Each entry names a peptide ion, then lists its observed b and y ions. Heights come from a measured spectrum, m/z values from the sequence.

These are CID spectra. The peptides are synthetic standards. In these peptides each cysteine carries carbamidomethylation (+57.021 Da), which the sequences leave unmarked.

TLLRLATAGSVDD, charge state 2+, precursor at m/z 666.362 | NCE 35
	{"mz": 215.139, "int": 7} (b2)
	{"mz": 249.072, "int": 18} (y2)
	{"mz": 328.223, "int": 3} (b3)
	{"mz": 348.140, "int": 12} (y3)
	{"mz": 385.250, "int": 1} (b7++)
	{"mz": 435.172, "int": 8} (y4)
	{"mz": 449.279, "int": 3} (b9++)
	{"mz": 484.324, "int": 48} (b4)
	{"mz": 492.194, "int": 53} (y5)
	{"mz": 492.795, "int": 22} (b10++)
	{"mz": 502.754, "int": 1} (y10++)
	{"mz": 542.330, "int": 15} (b11++)
	{"mz": 559.296, "int": 14} (y11++)
	{"mz": 563.231, "int": 39} (y6)
	{"mz": 597.408, "int": 28} (b5)
	{"mz": 599.843, "int": 62} (b12++)
	{"mz": 615.838, "int": 2} (y12++)
	{"mz": 668.445, "int": 1} (b6)
	{"mz": 735.316, "int": 9} (y8)
	{"mz": 769.493, "int": 61} (b7)
	{"mz": 840.530, "int": 100} (b8)
	{"mz": 848.400, "int": 11} (y9)
	{"mz": 897.552, "int": 27} (b9)
	{"mz": 984.584, "int": 40} (b10)
	{"mz": 1004.501, "int": 8} (y10)
	{"mz": 1083.652, "int": 48} (b11)
	{"mz": 1117.585, "int": 12} (y11)
	{"mz": 1198.679, "int": 1} (b12)

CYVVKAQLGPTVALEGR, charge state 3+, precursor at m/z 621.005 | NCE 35
	{"mz": 181.095, "int": 1} (y3++)
	{"mz": 232.140, "int": 10} (y2)
	{"mz": 273.156, "int": 1} (y5++)
	{"mz": 324.101, "int": 18} (b2)
	{"mz": 361.183, "int": 11} (y3)
	{"mz": 361.189, "int": 11} (b6++)
	{"mz": 373.214, "int": 1} (y7++)
	{"mz": 421.740, "int": 53} (y8++)
	{"mz": 423.170, "int": 41} (b3)
	{"mz": 425.218, "int": 3} (b7++)
	{"mz": 450.251, "int": 14} (y9++)
	{"mz": 474.267, "int": 28} (y4)
	{"mz": 481.760, "int": 10} (b8++)
	{"mz": 506.793, "int": 5} (y10++)
	{"mz": 510.271, "int": 21} (b9++)
	{"mz": 522.238, "int": 16} (b4)
	{"mz": 545.304, "int": 59} (y5)
	{"mz": 558.797, "int": 4} (b10++)
	{"mz": 570.822, "int": 2} (y11++)
	{"mz": 606.341, "int": 5} (y12++)
	{"mz": 609.321, "int": 40} (b11++)
	{"mz": 644.373, "int": 21} (y6)
	{"mz": 650.333, "int": 21} (b5)
	{"mz": 658.855, "int": 7} (b12++)
	{"mz": 670.388, "int": 12} (y13++)
	{"mz": 694.374, "int": 11} (b13++)
	{"mz": 719.922, "int": 56} (y14++)
	{"mz": 721.370, "int": 10} (b6)
	{"mz": 745.420, "int": 10} (y7)
	{"mz": 750.916, "int": 7} (b14++)
	{"mz": 769.457, "int": 100} (y15++)
	{"mz": 842.473, "int": 38} (y8)
	{"mz": 849.429, "int": 6} (b7)
	{"mz": 850.988, "int": 5} (y16++)
	{"mz": 899.495, "int": 16} (y9)
	{"mz": 962.513, "int": 19} (b8)
	{"mz": 1012.579, "int": 5} (y10)
	{"mz": 1019.534, "int": 18} (b9)
	{"mz": 1140.637, "int": 1} (y11)
	{"mz": 1211.674, "int": 1} (y12)

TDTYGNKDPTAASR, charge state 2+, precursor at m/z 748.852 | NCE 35
	{"mz": 217.082, "int": 1} (b2)
	{"mz": 262.151, "int": 2} (y2)
	{"mz": 318.130, "int": 2} (b3)
	{"mz": 333.188, "int": 2} (y3)
	{"mz": 404.225, "int": 2} (y4)
	{"mz": 423.227, "int": 1} (y8++)
	{"mz": 448.193, "int": 1} (b8++)
	{"mz": 480.249, "int": 1} (y9++)
	{"mz": 481.193, "int": 1} (b4)
	{"mz": 505.273, "int": 2} (y5)
	{"mz": 508.760, "int": 6} (y10++)
	{"mz": 538.214, "int": 1} (b5)
	{"mz": 547.243, "int": 1} (b10++)
	{"mz": 590.291, "int": 11} (y11++)
	{"mz": 602.326, "int": 100} (y6)
	{"mz": 618.281, "int": 2} (b12++)
	{"mz": 640.815, "int": 64} (y12++)
	{"mz": 652.257, "int": 3} (b6)
	{"mz": 698.329, "int": 3} (y13++)
	{"mz": 717.353, "int": 29} (y7)
	{"mz": 780.352, "int": 4} (b7)
	{"mz": 845.448, "int": 10} (y8)
	{"mz": 895.379, "int": 55} (b8)
	{"mz": 959.490, "int": 6} (y9)
	{"mz": 992.432, "int": 1} (b9)
	{"mz": 1016.512, "int": 16} (y10)
	{"mz": 1093.480, "int": 1} (b10)
	{"mz": 1164.517, "int": 1} (b11)
	{"mz": 1179.575, "int": 2} (y11)
	{"mz": 1235.554, "int": 2} (b12)
	{"mz": 1280.623, "int": 1} (y12)
	{"mz": 1322.586, "int": 2} (b13)

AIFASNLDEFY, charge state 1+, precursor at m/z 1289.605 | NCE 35
	{"mz": 403.234, "int": 1} (b4)
	{"mz": 458.192, "int": 1} (y3)
	{"mz": 490.266, "int": 1} (b5)
	{"mz": 573.219, "int": 1} (y4)
	{"mz": 604.309, "int": 2} (b6)
	{"mz": 686.303, "int": 1} (y5)
	{"mz": 717.393, "int": 12} (b7)
	{"mz": 800.346, "int": 3} (y6)
	{"mz": 832.420, "int": 10} (b8)
	{"mz": 887.378, "int": 5} (y7)
	{"mz": 958.415, "int": 4} (y8)
	{"mz": 961.463, "int": 38} (b9)
	{"mz": 1105.484, "int": 12} (y9)
	{"mz": 1108.531, "int": 100} (b10)
	{"mz": 1218.568, "int": 1} (y10)